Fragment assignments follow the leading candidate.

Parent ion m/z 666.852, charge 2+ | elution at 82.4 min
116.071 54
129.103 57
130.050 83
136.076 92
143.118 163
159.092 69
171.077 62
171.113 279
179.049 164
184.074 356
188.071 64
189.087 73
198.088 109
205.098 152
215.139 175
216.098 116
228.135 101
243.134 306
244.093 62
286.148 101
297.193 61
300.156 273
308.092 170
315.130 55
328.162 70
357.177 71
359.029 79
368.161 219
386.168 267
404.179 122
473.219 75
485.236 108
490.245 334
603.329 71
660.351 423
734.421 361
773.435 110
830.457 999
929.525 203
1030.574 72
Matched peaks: GL-CO internal = 143.12 | b(2)-H2O = 171.08 | GL internal = 171.11 | b(2) = 189.09 | TN-H2O internal = 198.09 | TN internal = 216.10 | GLG internal = 228.14 | b(4)-H2O = 386.17 | b(4) = 404.18 | y(4)-NH3 = 473.22 | b(5)-H2O = 485.24 | y(4) = 490.25 | y(5) = 603.33 | y(6) = 660.35 | y(7) = 773.44 | y(8) = 830.46 | y(9) = 929.53 | y(10) = 1030.57
Matches:
* STNTVGLGLPMSR	almost certain
Molecular formula: C55H97N17O19S | Theoretical neutral mass: 1331.6867 Da | Taxon: Mus musculus | Precursor neutral mass: 1331.689 Da

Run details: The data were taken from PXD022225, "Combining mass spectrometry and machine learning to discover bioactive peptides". The sample originates from Mus musculus. Conditions of this sample: material: liver; strain: C57BL/KS; genotype: Lepr db/+; health: lean control; time: age 15 weeks. Digestion enzyme: none used. The experiment used HCD for fragmentation.